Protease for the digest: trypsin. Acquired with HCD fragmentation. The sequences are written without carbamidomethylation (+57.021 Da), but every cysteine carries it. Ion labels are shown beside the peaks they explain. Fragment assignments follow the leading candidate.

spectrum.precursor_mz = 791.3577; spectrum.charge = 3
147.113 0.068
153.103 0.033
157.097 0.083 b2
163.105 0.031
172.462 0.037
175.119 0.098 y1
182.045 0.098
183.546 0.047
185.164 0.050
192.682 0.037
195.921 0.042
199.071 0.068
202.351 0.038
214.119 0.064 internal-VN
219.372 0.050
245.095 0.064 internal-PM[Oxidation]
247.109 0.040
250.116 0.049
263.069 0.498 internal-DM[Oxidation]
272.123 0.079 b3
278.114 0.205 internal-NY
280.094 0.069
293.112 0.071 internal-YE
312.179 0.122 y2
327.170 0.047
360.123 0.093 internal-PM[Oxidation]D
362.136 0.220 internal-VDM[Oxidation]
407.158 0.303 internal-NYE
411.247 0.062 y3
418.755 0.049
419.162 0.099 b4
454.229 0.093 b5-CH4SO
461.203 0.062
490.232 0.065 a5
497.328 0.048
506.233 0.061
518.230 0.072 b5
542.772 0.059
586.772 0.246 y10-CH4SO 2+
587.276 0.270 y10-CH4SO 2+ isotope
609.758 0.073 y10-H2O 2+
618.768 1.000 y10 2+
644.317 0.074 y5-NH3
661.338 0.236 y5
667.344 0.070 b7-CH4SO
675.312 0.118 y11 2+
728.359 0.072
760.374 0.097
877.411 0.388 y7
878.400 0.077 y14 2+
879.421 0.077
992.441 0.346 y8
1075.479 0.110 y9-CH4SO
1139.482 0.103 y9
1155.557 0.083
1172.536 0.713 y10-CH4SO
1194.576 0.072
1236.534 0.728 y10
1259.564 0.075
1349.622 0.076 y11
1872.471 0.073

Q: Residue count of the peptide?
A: Number of residues: 20.

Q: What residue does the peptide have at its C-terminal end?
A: R, arginine.

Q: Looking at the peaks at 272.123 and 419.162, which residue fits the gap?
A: Delta = 147.039; match: methionine (M) with oxidation (residue mass 147.035).

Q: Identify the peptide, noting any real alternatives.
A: GVDM[Oxidation]VVNYELPM[Oxidation]DSESYVHR [99%]

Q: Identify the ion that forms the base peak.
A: mz=618.768; ion=y10 2+; description=the last 10 residues (PMDSESYVHR), charge 2+

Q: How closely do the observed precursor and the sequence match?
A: The calculated value is m/z 791.3560, and the resulting error is +2.2 ppm.

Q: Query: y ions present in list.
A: y1, y2, y3, y5, y7, y8, y9, y10, y11 and y14.

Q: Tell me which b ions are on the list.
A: b2, b3, b4 and b5.